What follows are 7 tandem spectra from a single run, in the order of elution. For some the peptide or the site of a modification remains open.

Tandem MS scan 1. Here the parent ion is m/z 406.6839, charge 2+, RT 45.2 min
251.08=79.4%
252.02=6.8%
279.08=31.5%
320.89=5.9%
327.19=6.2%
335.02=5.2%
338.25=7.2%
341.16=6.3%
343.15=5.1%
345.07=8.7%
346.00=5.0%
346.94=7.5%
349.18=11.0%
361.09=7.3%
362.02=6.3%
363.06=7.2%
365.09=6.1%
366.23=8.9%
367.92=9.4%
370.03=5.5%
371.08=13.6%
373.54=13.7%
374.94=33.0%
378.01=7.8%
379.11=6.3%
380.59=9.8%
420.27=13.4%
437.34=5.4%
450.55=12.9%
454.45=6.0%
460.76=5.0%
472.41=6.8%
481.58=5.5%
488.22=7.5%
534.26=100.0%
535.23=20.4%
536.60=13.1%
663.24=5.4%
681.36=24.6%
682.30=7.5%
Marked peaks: no assignments
Top hit: unassigned

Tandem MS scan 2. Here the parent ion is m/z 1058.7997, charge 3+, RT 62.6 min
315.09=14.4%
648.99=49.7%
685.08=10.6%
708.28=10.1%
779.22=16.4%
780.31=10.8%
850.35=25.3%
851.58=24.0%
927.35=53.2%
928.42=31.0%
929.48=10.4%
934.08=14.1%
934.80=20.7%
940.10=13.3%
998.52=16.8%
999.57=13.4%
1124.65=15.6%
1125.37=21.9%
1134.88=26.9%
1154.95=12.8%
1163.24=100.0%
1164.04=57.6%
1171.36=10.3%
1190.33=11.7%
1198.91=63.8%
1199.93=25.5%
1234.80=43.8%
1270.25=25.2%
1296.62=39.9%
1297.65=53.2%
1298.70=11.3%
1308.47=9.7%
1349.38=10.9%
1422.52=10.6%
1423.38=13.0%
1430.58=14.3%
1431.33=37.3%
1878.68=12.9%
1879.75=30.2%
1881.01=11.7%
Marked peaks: 315.09 y3 +PKA, 927.35 y9, 1296.62 y13, 648.99 y13(2+), 934.08 y19(2+), 1134.88 y23(2+), 1163.24 y24(2+) +G, 1198.91 y25(2+) +A, 708.28 b7, 779.22 b8 +A, 850.35 b9 +A, 1308.47 b14, 1878.68 b20, 940.10 b20(2+), 1124.65 b24(2+), 998.52 y10 or y20(2+), 1430.58 b30(2+) or y30(2+), 928.42 y9 iso1
Top hit: DAEYSAAAAGGNTEGAQENAPSNAPEGEAEPKA
Estimated confidence: 90%
Next best: -
Formula: C129H196N38O56 | Theoretical neutral mass: 3173.3657 Da | Explained intensity: 53%

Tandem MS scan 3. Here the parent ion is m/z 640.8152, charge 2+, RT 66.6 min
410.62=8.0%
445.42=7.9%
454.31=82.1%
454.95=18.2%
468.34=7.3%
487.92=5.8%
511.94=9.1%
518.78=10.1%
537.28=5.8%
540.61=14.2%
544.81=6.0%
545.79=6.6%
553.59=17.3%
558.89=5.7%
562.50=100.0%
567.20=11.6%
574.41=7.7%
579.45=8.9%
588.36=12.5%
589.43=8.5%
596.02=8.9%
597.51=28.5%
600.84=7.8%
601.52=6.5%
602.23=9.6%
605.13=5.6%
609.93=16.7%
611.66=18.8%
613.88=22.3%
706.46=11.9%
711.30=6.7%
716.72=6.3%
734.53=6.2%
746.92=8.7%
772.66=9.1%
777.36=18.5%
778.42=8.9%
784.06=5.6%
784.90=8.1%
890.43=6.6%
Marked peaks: no assignments
Top hit: none found

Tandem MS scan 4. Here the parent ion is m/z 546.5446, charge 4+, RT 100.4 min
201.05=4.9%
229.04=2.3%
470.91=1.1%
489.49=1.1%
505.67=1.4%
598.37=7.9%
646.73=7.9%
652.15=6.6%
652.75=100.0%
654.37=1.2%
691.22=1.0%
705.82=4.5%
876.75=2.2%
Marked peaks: 705.82 y11(2+), 652.75 y15(3+), 229.04 b2 +DI, 201.05 a2
Top hit: DIYLRLPTKMTFEEKIW
Estimated confidence: 55%
Next best: -

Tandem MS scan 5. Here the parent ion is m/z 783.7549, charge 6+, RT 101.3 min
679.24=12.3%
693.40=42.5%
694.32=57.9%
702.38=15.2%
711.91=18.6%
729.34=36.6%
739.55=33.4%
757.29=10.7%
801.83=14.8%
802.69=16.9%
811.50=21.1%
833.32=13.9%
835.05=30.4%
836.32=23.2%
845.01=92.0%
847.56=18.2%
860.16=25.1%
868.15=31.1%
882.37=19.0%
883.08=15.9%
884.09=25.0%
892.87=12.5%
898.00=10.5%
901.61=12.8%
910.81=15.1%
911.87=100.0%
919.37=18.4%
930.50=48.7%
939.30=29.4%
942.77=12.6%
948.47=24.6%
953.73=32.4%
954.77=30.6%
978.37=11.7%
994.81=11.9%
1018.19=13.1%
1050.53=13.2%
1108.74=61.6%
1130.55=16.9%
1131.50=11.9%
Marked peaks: no assignments
Top hit: not identified

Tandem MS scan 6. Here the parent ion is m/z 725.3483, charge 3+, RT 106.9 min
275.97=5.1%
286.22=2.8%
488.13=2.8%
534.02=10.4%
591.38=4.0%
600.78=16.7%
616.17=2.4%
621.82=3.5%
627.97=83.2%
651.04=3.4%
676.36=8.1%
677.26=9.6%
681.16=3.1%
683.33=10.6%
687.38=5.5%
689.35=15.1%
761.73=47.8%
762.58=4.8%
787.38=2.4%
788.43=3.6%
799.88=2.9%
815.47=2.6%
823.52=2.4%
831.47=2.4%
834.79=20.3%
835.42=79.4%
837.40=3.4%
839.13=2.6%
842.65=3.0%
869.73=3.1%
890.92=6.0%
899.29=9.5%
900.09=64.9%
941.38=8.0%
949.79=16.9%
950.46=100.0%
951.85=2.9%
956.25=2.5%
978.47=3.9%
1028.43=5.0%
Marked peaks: 534.02 y8(2+), 591.38 y9(2+) +D, 676.36 y11(2+) +GI, 761.73 y13(2+) +GL, 835.42 y14(2+) +F, 899.29 y15(2+) +E, 950.46 y16(2+) +T, 275.97 b2 +DC(cam), 823.52 b7, 941.38 y16-H2O(2+) or y16-NH3(2+)
Top hit: DC(cam)TEFGLGIDWRRSFITT
Estimated confidence: 90%
Next best: -
Formula: C96H144N26O30S | Theoretical neutral mass: 2173.0262 Da | Explained intensity: 47%

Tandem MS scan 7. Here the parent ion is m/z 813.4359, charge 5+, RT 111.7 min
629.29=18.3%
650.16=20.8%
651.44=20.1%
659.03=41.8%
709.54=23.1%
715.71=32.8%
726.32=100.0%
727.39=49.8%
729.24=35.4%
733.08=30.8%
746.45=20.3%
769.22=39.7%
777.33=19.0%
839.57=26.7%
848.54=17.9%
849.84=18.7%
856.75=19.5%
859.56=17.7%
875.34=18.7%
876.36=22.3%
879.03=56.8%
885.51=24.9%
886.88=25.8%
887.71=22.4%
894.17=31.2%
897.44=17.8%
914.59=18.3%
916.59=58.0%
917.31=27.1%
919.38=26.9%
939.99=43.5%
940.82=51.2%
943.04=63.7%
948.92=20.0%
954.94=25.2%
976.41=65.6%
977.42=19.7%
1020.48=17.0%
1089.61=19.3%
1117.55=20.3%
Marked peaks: 629.29 y6, 726.32 y7 +P, 839.57 y8 +I, 976.41 y9 +H, 1089.61 y10 +L, 879.03 y26(3+), 875.34 b8, 1117.55 b10 +IE, 659.03 b12(2+) +KA, 715.71 b13(2+) +I, 727.39 y7 iso1, 977.42 y9 iso1
Top hit: DFQKATAIIEKAISAVGSERVQVASSSSILHIPHSLSGE
Estimated confidence: 90%
Next best: -
Formula: C177H292N50O59 | Theoretical neutral mass: 4062.1386 Da | Explained intensity: 38%

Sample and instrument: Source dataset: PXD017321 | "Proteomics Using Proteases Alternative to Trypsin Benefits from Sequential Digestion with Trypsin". Taxon: Schizosaccharomyces pombe OY26. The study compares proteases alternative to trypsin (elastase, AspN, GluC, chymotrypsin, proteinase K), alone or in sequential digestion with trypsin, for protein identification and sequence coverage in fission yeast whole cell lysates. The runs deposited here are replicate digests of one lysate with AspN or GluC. Sample details: strain: oy26; material: whole cell lysate; extract: in-gel digest with AspN. Proteins were cut into peptides with Asp-N. Measured on LTQ Orbitrap Elite (CID). MS2 resolution: low (0.5 m/z tolerance).